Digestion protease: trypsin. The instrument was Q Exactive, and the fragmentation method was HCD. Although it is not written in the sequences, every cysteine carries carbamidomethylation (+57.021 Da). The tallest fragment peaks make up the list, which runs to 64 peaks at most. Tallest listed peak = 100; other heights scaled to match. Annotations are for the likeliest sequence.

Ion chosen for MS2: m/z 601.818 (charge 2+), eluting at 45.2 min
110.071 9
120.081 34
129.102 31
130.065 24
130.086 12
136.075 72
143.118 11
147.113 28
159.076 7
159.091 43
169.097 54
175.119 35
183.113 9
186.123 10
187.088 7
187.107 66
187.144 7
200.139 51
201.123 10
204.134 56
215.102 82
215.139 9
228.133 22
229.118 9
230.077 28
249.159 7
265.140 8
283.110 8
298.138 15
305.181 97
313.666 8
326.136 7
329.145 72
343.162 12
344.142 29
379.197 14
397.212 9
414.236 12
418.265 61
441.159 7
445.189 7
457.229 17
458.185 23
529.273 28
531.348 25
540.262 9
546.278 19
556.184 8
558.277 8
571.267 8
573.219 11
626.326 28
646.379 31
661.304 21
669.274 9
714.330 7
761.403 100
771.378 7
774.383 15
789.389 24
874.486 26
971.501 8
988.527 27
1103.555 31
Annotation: 147.113 (y1 +K), 204.134 (y2 +G), 305.181 (y3 +T), 418.265 (y4 +L), 531.348 (y5 +I), 646.379 (y6 +D), 761.403 (y7 +D), 874.486 (y8 +I), 988.527 (y9 +N), 1103.555 (y10 +D), 215.102 (b2 +VD), 329.145 (b3 +N), 129.102 (y1-H2O), 130.086 (y1-NH3), 186.123 (y2-H2O), 971.501 (y9-NH3), 187.107 (a2), 159.076 (internal TG), 187.144 (internal LT-CO), 200.139 (internal NI-CO), 201.123 (internal ID-CO), 215.139 (internal LT), 228.133 (internal NI), 229.118 (internal ID), 230.077 (internal DN), 343.162 (internal DNI), 344.142 (internal IDD), 457.229 (internal IDDI), 458.185 (internal DNID)
Best hit: VDNIDDILTGK
Confidence in the match: 99%
Other contenders: n/a
Monoisotopic mass: 1201.6190 Da; Matched intensity: 62%; Bonds covered: 10 of 10; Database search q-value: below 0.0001; Precursor neutral mass: 1201.621 Da; Residues whose order the peaks leave open: none